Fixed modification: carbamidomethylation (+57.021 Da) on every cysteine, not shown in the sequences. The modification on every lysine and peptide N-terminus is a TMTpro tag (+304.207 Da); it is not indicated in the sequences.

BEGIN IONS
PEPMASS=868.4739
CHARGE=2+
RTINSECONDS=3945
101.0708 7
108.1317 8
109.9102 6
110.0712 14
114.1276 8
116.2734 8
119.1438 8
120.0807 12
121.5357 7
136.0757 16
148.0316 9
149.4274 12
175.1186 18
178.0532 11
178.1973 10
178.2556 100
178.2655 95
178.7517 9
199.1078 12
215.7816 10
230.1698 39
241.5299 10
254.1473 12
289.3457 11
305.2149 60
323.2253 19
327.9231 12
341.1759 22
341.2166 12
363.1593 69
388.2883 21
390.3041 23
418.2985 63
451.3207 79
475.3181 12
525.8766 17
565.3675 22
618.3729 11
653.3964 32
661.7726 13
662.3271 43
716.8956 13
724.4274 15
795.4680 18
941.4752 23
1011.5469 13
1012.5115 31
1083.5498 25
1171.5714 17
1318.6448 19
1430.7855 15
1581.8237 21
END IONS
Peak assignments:
- y1+ +K, 451.3207
- y2+ +W[+15.9949], 653.3964
- y3+ +A, 724.4274
- y4+ +A, 795.4680
- y6+ +SE, 1011.5469
- y7+ +C, 1171.5714
- y8+ +F, 1318.6448
- b1+ +I, 418.2985
- b2+ +F, 565.3675
- b5+ +CSE, 941.4752
- b6+ +A, 1012.5115
- b7+ +A, 1083.5498
- a1+, 390.3041
- imm F, 120.0807
- cleaved tag, 305.2149
Proposed peptides:
1. IFCSEAAW[+15.9949]K	0.90
Formula: C67[13C]14H124N14[15N]4O21S
Calculated mass: 1734.9260 Da
Error: +4.2 ppm
Share of listed intensity explained: 38%
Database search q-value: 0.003
Precursor neutral mass: 1734.933 Da
Residues the ladder does not order: S4-E5

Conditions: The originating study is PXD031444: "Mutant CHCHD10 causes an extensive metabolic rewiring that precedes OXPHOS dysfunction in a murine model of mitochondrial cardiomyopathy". Species of origin: Mus musculus. Sample conditions: material: heart. For digestion, trypsin was used. The instrument in this experiment was Orbitrap Fusion Lumos; ions were fragmented by HCD.